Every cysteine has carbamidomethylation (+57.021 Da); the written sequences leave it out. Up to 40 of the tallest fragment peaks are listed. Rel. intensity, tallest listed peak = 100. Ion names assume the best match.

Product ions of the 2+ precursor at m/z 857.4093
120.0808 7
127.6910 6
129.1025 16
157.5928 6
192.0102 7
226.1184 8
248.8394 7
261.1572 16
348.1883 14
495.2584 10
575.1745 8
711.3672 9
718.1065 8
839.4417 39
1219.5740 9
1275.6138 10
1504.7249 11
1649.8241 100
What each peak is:
y2: 261.1572
y1-H2O: 129.1025
y3: 348.1883
y4: 495.2584
b10: 1219.5740
imm. F: 120.0808
Proposed sequence: LDEIRNEM[+15.9949]TTFSNK
Certainty: uncertain, 60%
Alternatives: none
Observed mass: 1712.804 Da

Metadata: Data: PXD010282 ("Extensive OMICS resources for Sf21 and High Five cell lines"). Organisms in this study: Spodoptera frugiperda and Trichoplusia ni. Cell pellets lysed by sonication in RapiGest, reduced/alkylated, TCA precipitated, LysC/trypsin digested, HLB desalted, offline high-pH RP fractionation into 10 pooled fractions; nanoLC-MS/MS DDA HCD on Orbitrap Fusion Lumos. Sample details: strain: High Five; material: cells; extract: tryptic peptides, high pH reversed-phase prefractionated; method: MaxQuant Andromeda peak list, HCD FTMS. Proteolysis was carried out with trypsin. Processing: isotope clusters collapsed and converted to charge 1; other peaks left as measured.